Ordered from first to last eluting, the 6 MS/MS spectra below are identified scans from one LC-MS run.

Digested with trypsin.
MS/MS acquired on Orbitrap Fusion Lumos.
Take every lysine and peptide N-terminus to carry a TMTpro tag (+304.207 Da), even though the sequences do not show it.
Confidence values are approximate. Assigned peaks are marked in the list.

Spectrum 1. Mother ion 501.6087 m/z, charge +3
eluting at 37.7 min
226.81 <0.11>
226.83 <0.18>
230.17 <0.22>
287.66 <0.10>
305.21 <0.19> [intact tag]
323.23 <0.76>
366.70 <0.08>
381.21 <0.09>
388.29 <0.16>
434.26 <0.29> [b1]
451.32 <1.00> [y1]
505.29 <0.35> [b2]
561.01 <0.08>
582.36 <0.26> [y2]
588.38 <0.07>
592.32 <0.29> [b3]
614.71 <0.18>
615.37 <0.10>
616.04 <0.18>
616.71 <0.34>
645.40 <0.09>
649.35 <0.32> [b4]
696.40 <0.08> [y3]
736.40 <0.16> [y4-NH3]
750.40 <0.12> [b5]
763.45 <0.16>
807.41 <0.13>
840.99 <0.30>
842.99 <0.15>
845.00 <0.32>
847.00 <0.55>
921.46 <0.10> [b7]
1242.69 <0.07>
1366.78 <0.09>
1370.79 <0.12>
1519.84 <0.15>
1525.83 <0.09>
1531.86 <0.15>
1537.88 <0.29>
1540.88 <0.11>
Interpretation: EASGTGNMK
How sure: near certain

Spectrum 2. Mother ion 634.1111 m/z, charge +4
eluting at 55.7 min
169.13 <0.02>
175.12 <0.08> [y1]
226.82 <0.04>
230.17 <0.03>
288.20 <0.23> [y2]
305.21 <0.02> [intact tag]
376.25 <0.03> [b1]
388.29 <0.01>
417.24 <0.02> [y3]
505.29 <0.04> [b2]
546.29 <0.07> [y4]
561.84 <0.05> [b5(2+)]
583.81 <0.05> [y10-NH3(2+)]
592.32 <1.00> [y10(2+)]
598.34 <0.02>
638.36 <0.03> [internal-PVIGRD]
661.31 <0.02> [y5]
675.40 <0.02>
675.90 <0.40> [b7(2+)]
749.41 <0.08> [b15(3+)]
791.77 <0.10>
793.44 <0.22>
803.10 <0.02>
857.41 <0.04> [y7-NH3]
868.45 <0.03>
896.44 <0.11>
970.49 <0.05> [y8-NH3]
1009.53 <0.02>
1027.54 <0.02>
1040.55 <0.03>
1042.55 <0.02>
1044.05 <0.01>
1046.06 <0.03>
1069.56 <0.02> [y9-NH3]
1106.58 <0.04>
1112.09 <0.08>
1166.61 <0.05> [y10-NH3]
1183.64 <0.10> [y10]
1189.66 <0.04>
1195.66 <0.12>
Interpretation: AEQGKLDPVIGRDEEIR
How sure: near certain

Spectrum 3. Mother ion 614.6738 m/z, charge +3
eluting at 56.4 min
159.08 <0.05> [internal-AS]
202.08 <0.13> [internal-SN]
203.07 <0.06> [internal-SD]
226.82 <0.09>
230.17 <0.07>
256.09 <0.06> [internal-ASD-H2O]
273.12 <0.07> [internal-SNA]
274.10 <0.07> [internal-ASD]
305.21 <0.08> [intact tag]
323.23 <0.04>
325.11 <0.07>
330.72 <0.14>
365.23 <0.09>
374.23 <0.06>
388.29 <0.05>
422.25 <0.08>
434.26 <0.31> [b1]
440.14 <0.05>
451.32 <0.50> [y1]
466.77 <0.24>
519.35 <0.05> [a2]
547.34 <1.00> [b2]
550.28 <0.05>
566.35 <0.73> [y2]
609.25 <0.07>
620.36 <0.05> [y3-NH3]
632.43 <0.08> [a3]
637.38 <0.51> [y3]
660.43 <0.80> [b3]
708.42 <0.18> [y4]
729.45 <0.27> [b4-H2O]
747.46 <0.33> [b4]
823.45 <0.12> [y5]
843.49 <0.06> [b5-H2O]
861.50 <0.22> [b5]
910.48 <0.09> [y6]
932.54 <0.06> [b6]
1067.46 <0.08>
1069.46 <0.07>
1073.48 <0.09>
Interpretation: ELISNASDAADK
How sure: near certain

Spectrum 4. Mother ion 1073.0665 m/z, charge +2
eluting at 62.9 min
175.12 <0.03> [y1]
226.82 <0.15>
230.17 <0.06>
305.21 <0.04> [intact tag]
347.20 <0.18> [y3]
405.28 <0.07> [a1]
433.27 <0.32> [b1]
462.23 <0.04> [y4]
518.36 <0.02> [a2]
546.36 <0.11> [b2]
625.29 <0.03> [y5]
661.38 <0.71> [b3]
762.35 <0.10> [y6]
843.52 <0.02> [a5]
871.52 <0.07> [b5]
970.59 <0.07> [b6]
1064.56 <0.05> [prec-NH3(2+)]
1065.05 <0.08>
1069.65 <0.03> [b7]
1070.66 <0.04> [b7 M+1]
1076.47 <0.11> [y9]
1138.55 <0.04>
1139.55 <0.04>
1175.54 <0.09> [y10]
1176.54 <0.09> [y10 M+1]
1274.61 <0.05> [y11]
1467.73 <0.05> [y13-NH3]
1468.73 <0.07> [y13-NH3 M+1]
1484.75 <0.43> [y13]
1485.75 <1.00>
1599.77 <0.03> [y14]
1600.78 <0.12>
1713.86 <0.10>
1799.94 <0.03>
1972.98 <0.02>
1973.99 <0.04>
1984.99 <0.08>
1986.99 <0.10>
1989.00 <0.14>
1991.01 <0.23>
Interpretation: QLDPLVVGQEHYDTAR
How sure: near certain

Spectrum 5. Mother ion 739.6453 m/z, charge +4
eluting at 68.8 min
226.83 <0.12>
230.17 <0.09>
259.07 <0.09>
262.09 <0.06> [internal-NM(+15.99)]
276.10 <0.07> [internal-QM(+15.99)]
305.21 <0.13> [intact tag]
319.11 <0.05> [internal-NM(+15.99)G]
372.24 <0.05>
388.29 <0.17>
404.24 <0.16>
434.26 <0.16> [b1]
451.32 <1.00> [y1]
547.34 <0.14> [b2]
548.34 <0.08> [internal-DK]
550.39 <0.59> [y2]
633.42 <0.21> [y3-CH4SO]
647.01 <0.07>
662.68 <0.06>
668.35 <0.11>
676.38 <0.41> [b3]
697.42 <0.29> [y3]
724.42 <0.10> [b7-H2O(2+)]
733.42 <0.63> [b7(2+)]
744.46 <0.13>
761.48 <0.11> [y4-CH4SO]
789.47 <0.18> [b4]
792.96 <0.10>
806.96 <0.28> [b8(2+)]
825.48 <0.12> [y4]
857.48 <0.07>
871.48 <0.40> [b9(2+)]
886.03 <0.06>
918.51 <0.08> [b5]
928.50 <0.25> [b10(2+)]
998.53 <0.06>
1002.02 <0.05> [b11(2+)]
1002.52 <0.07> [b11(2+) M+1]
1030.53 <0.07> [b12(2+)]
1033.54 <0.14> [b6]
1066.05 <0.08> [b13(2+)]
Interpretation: EIELEDKFENM(+15.99)GAQM(+15.99)VK
How sure: near certain

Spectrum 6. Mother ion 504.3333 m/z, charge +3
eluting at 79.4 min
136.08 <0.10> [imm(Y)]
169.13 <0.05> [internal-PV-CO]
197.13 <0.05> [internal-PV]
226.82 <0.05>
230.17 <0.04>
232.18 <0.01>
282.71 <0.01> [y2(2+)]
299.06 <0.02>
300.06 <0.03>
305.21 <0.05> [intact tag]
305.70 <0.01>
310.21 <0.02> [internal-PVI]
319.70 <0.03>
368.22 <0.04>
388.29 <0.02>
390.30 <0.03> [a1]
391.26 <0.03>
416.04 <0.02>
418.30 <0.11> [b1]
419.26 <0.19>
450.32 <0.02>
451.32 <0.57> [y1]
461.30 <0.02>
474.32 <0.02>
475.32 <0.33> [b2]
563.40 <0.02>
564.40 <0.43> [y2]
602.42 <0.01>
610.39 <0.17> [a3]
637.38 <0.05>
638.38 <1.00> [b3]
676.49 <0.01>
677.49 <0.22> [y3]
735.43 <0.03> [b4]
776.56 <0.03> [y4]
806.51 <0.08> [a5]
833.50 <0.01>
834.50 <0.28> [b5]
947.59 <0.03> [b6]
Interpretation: IGYPVIIK
How sure: near certain